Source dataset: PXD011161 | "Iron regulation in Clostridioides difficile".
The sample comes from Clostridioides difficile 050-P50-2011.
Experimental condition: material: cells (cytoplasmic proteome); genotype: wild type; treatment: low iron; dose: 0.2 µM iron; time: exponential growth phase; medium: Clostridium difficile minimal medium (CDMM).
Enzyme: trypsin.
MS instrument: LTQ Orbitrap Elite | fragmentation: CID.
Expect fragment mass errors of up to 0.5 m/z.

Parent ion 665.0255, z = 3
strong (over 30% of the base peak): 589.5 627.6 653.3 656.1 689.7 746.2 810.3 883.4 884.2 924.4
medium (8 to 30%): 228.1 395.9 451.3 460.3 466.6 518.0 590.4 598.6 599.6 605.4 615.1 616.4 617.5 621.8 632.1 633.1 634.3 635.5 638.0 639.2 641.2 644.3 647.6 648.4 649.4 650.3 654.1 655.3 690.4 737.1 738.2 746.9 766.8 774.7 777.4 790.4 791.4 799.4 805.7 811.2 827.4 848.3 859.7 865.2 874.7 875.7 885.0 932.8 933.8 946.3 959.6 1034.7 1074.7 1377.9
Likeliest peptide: LNFKLPFVDESKDAIEK (99%)
Chemical formula: C92H145N21O28
Precursor mass error: -1.1 ppm
Share of listed intensity explained: 46%
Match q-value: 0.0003
Observed mass: 1992.055 Da
Order not fixed by the main ion series: F7-V8, S11-I15
Interpreted peaks: 228.1 b(2), 395.9 y(7)^2, 460.3 y(4) or y(8)^2, 518.0 y(9)^2, 589.5 y(15)^3, 616.4 b(5), 627.6 y(16)^3, 641.2 y(11)^2, 689.7 y(12)^2, 746.2 y(13)^2, 790.4 y(7), 791.4 y(7) 13C, 810.3 y(14)^2, 859.7 b(15)^2, 883.4 y(15)^2, 924.4 b(16)^2, 959.6 b(8), 1034.7 y(9), 1074.7 b(9), 1377.9 y(12)